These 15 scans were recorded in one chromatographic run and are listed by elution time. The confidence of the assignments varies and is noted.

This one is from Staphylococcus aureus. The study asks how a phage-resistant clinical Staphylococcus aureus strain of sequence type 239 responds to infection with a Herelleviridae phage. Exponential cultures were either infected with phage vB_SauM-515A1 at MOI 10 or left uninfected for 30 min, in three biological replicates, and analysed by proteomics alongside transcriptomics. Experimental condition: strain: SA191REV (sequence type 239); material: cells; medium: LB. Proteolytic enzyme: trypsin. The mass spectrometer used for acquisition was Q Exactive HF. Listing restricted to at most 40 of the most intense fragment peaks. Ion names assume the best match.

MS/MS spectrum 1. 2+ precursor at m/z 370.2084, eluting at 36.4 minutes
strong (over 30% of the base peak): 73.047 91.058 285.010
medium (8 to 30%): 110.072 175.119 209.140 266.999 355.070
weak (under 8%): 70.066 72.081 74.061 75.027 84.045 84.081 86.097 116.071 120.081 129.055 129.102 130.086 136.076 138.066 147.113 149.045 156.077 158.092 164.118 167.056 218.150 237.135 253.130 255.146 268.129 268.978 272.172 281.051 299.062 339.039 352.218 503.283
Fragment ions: none made
Proposed peptide: unassigned
Measured neutral mass: 738.402 Da

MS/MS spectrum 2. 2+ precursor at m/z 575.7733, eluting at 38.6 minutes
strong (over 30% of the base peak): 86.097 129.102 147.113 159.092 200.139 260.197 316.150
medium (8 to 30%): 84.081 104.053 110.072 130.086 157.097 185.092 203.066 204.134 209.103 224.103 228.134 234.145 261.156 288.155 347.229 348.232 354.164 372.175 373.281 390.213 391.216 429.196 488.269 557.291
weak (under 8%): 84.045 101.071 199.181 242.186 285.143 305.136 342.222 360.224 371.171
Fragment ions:
ion	m/z
y1	147.113
y1-H2O	129.102
imm K-NH3	84.081
y1-NH3	130.086
imm M	104.053
y2	261.156
y3	360.224
imm Q	101.071
imm E-H2O	84.045
Proposed peptide: MSQEESVVNK
Estimated confidence: tentative
Measured neutral mass: 1149.532 Da

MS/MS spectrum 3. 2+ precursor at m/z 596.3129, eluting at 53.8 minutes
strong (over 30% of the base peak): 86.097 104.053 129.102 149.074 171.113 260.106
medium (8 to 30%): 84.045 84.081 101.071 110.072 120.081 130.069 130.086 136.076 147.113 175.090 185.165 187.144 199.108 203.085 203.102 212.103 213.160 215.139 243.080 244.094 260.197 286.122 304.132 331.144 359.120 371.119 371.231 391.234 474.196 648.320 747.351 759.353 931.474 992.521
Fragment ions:
ion	m/z
a2	171.113
y1-H2O	129.102
y1	147.113
imm K-NH3	84.081
y1-NH3	130.086
imm F	120.081
y3	391.234
y8	992.521
b2	199.108
Proposed peptide: TPPNFDKPFK picked at isotope +1
Estimated confidence: tentative
Measured neutral mass: 1190.611 Da (M+1 peak)

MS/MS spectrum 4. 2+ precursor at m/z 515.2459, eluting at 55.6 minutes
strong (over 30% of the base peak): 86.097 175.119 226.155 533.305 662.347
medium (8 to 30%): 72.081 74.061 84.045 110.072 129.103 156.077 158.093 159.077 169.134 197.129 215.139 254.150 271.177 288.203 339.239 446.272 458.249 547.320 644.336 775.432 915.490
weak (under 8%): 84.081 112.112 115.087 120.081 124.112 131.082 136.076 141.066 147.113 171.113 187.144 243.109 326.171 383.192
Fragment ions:
ion	m/z
imm L/I	86.097
b2	159.077
y1	156.077
a1	74.061
imm H	110.072
y2	243.109
a2	131.082
b2-H2O	141.066
Proposed peptide: TGADLTDLSH
Estimated confidence: tentative
Measured neutral mass: 1028.477 Da

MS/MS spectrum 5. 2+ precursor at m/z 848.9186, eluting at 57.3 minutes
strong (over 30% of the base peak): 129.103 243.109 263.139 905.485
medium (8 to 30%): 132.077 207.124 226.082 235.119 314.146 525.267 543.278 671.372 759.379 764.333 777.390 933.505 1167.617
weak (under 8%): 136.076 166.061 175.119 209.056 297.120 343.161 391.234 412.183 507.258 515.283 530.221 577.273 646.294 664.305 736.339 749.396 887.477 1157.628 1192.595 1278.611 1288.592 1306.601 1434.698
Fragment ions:
ion	m/z
y2	263.139
b2	243.109
b2-NH3	226.082
internal-PH	235.119
b3	314.146
y11	1167.617
b7	764.333
y9	933.505
internal-PTGSSL	543.278
internal-PH-CO	207.124
y3	391.234
b3-NH3	297.120
b14	1434.698
a7	736.339
b13	1306.601
internal-PTGS	343.161
b5	530.221
b13-H2O	1288.592
a13	1278.611
internal-PHPTGS	577.273
Proposed peptide: NQATDPHPTGSSLKPF
Estimated confidence: fairly confident
Explained intensity: 56%
Measured neutral mass: 1695.823 Da
Specificity: one end was not made by the enzyme

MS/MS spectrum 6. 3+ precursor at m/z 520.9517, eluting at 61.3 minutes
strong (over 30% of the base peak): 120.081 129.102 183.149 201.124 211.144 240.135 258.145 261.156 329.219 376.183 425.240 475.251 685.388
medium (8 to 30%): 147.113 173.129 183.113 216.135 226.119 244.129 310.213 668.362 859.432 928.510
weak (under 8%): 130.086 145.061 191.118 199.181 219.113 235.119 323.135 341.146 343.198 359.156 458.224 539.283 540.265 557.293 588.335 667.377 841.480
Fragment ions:
ion	m/z
b6-NH3	685.388
y1-H2O	129.102
y3-H2O	329.219
imm F	120.081
y2-H2O	216.135
y1	147.113
y7	859.432
a2	191.118
b6-NH3 2+	343.198
y1-NH3	130.086
b2	219.113
Proposed peptide: FAIIEKPHYDISK
Estimated confidence: tentative
Alternative assignments: DATALISLLSTNVDK [doubtful]
The evidence is split between these peptides.
Measured neutral mass: 1559.833 Da

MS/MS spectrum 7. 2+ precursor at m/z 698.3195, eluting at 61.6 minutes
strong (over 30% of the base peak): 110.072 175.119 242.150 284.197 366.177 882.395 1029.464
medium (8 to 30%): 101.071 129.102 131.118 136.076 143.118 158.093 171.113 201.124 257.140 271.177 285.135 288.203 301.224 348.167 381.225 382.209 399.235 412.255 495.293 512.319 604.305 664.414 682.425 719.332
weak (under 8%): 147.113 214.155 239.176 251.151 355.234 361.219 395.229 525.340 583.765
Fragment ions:
ion	m/z
imm H	110.072
y1	175.119
y8	1029.464
y7	882.395
b3	366.177
y5	604.305
y1-NH3	158.093
b3-H2O	348.167
internal-HF	285.135
internal-HF-CO	257.140
a2	201.124
y6	719.332
imm Y	136.076
y3	361.219
y9 2+	583.765
internal-LH	251.151
Proposed peptide: DLHFYDNESVR picked at isotope +1
Estimated confidence: confident
Explained intensity: 54%
Measured neutral mass: 1394.624 Da (M+1 peak)

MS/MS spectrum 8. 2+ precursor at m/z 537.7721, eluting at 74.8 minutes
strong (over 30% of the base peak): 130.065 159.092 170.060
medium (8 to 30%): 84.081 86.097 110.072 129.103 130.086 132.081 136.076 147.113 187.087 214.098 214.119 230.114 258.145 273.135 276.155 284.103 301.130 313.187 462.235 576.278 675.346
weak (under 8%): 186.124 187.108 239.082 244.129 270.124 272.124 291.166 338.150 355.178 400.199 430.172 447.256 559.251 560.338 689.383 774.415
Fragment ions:
ion	m/z
imm W	159.092
b2-NH3	284.103
b2	301.130
y1-H2O	129.103
internal-NV	214.119
y1	147.113
imm K-NH3	84.081
y4	576.278
y3	462.235
y1-NH3	130.086
internal-NVV	313.187
y5	675.346
y2-H2O	258.145
y2	276.155
a2	273.135
internal-NV-CO	186.124
b3	400.199
y4-NH3	559.251
y6	774.415
internal-NWE	430.172
Proposed peptide: WNVVNWEK
Estimated confidence: confident
Explained intensity: 55%
Taxon: Staphylococcus aureus
Measured neutral mass: 1073.530 Da
Specificity: one end was not made by the enzyme

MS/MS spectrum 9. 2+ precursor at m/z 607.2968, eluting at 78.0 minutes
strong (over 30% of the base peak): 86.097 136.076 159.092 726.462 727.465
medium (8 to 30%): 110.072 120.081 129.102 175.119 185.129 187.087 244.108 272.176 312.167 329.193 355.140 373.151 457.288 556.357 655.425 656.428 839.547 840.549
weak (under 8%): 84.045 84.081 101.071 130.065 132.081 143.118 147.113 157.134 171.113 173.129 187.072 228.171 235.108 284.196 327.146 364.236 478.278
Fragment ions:
ion	m/z
imm L/I	86.097
imm F	120.081
y1	175.119
imm E-H2O	84.045
a2	235.108
y4	478.278
Proposed peptide: FDGSSIEGFVR
Estimated confidence: tentative
Measured neutral mass: 1212.579 Da

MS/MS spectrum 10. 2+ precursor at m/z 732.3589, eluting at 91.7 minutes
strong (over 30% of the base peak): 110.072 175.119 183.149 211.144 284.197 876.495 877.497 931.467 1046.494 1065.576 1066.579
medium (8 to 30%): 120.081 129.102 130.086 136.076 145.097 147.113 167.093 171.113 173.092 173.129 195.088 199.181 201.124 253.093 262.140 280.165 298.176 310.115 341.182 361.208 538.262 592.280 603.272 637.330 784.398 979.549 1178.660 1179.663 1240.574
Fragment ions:
ion	m/z
a2	183.149
b2	211.144
y2	262.140
b3	298.176
y1	147.113
y3	361.208
y1-H2O	129.102
b3-H2O	280.165
y1-NH3	130.086
Proposed peptide: PLSIDDMSMIVDK
Estimated confidence: leaning
Measured neutral mass: 1462.703 Da

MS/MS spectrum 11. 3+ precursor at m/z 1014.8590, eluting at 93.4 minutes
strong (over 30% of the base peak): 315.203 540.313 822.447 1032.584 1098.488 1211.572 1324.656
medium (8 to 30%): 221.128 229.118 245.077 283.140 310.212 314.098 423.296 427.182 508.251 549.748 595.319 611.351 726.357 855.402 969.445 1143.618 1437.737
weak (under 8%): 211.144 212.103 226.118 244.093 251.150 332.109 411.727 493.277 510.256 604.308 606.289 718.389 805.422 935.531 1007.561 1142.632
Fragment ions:
ion	m/z
b3	315.203
y4	510.256
Proposed peptide: VSKIVIQMNTFEDEANDVLVNAVYAEK picked at isotope +3
Estimated confidence: doubtful
Measured neutral mass: 3041.555 Da (M+3 peak)

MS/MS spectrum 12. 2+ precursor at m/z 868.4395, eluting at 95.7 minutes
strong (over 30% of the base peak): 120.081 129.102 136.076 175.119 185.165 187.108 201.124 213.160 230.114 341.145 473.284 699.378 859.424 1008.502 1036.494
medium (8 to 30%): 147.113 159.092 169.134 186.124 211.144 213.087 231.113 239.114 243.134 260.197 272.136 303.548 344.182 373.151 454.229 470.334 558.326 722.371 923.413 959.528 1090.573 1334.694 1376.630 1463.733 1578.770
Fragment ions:
ion	m/z
y1	175.119
p-NH3 2+	859.424
imm F	120.081
b8	1036.494
y4	473.284
y6	699.378
internal-PEN	341.145
a8	1008.502
y8	959.528
y9	1090.573
b7	923.413
b2	272.136
internal-LP	211.144
y11	1334.694
y12	1463.733
b11	1376.630
y13	1578.770
internal-LPEN	454.229
Proposed peptide: RDEMLMFLPENIAR picked at isotope +1
Estimated confidence: confident
Explained intensity: 52%
Measured neutral mass: 1734.864 Da (M+1 peak)

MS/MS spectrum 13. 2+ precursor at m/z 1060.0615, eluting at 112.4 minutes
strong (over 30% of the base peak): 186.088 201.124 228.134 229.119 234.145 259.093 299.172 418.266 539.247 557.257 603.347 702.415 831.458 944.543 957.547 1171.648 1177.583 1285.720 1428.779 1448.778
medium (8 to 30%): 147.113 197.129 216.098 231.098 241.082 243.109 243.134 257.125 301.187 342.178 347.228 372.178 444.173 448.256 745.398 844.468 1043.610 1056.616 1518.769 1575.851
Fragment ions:
ion	m/z
y6	603.347
b5-H2O	539.247
internal-INA	299.172
b2	259.093
internal-EV	229.119
y9	944.543
y7	702.415
y8	831.458
internal-LS	201.124
y13	1448.778
internal-IN	228.134
y12	1285.720
y4	418.266
b5	557.257
internal-NA	186.088
y2	234.145
y1	147.113
internal-NQ	243.109
internal-GQA	257.125
internal-EI	243.134
a2	231.098
b2-H2O	241.082
y10	1043.610
internal-NQV	342.178
y3	347.228
b3	372.178
Proposed peptide: EEINALYNQVIEVGQALSK picked at isotope +1
Estimated confidence: confident
Explained intensity: 72%
Measured neutral mass: 2118.108 Da (M+1 peak)

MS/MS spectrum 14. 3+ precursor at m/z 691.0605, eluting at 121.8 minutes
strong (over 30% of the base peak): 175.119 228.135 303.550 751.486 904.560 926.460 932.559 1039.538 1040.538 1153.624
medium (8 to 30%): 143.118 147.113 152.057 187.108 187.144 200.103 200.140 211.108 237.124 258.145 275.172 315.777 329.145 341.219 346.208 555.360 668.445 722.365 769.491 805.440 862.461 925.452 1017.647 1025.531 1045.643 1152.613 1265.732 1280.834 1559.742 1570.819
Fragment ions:
ion	m/z
internal-GIG	228.135
b8	932.559
b7-H2O	751.486
a8	904.560
b7	769.491
y1	147.113
y10	1025.531
b9	1045.643
b11	1265.732
y2-NH3	258.145
y2	275.172
b6	668.445
a9	1017.647
y9	862.461
y3	346.208
b5	555.360
y8	805.440
Proposed peptide: RVVISLTYIYGIGTSTAQK picked at isotope +1
Estimated confidence: confident
Explained intensity: 47%
Taxon: Staphylococcus aureus
Measured neutral mass: 2070.160 Da (M+1 peak)

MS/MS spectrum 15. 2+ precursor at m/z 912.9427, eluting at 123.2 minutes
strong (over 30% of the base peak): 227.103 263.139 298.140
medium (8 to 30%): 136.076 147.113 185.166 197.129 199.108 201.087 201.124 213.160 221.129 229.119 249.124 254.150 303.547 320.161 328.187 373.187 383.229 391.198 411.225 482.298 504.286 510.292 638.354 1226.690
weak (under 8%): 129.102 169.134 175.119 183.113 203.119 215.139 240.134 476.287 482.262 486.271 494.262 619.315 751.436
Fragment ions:
ion	m/z
b2	229.119
a2	201.124
b3	328.187
y1	147.113
b5-H2O	482.262
y1-H2O	129.102
Proposed peptide: DIVATITEEAMAMAETK picked at isotope +1
Estimated confidence: tentative
Measured neutral mass: 1823.871 Da (M+1 peak)